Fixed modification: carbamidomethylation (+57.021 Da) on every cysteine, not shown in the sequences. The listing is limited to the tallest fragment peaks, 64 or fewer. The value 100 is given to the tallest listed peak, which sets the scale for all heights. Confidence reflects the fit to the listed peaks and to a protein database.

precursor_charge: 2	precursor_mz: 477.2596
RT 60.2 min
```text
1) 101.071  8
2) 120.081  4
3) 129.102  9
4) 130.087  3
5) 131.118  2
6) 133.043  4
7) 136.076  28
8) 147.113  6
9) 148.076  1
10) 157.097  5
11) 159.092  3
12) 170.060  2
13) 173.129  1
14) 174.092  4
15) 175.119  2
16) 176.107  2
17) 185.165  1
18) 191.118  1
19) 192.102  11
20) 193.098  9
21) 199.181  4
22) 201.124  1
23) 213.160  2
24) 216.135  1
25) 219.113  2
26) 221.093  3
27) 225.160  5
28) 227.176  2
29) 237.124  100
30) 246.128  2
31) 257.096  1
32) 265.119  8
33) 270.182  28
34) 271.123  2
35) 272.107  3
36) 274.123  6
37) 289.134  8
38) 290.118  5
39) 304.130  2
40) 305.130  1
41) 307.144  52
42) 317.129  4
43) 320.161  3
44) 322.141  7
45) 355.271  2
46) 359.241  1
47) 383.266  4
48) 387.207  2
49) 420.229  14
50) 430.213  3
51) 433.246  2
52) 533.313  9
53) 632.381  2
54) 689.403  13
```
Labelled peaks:
147.113,y1 +K
307.144,y2 +C
420.229,y3 +I
533.313,y4 +L
632.381,y5 +V
689.403,y6 +G
265.119,b2 +TY
322.141,b3 +G
129.102,y1-H2O
130.087,y1-NH3
289.134,y2-H2O
290.118,y2-NH3
304.130,b3-H2O
237.124,a2
157.097,int. GV
185.165,int. VL-CO
193.098,int. YG-CO
199.181,int. LI-CO
213.160,int. VL
221.093,int. YG
227.176,int. LI
246.128,int. IC-CO
270.182,int. GVL
274.123,int. IC
320.161,int. YGV
383.266,int. GVLI
387.207,int. LIC
433.246,int. YGVL
133.043,imm C(cam)
136.076,imm Y
Candidates, best first:
1. TYGVLICK, probability 0.99
Modified residues: only the fixed ones; Molecular formula: C43H72N10O12S; Precursor mass error: -0.6 ppm; Bonds covered: 6 of 7; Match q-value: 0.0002; Source protein: Peptidase S8/S53 domain-containing protein (HMPREF0397_1075, D5RCZ0); Measured neutral mass: 952.505 Da; Order not fixed by the main ion series: T1-Y2

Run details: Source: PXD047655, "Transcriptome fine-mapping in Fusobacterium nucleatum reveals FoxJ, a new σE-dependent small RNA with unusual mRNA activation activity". In terms of species, the sample is from Fusobacterium nucleatum subsp. nucleatum ATCC 23726. Sample conditions: strain: ATCC 23726; material: cells; genome: NZ_CP028109.1. Proteins were digested with trypsin. Fragmentation was carried out by HCD, with Orbitrap Fusion as the instrument.